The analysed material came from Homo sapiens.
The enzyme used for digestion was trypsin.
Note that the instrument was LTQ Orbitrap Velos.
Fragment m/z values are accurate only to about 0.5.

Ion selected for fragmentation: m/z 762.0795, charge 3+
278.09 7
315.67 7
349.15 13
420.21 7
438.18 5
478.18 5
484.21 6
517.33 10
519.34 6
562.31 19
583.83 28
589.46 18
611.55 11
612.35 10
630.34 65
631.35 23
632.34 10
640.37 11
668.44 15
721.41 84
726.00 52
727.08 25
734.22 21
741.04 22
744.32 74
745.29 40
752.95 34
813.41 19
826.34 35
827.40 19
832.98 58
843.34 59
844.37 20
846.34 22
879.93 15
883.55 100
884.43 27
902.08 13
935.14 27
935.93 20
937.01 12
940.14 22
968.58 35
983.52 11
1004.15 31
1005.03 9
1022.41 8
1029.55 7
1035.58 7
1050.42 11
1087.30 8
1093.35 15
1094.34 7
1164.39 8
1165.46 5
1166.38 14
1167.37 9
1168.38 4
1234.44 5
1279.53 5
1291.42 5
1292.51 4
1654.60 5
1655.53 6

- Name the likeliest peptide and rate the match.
  NGFLNLALPFFGFSEPLAAPR(+6)
Posterior probability: 99%
Other candidates: none close

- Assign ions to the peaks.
  y2 (278.09), y6++ (315.67), y3 (349.15), y4 (420.21), y6 (630.34), y6 isotope (631.35), y13++ (721.41), y15++ (813.41), b8-NH3 (826.34), b8-NH3 isotope (827.40), b8 (843.34), b8 isotope (844.37), y8 (846.34), b18++ (968.58), y18++ (983.52), b19++ (1004.15), y10 (1050.42), b10 (1087.30), b11 (1234.44), b12 (1291.42), b12 isotope (1292.51), b15 (1654.60), b15 isotope (1655.53)

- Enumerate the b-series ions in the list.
  b8, b10, b11, b12, b15, b18 and b19.

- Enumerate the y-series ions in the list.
  y2, y3, y4, y6, y8, y10, y13, y15 and y18.

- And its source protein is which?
  Ubiquitin-like modifier-activating enzyme 1 (UBA1, P22314), residues 924 to 944.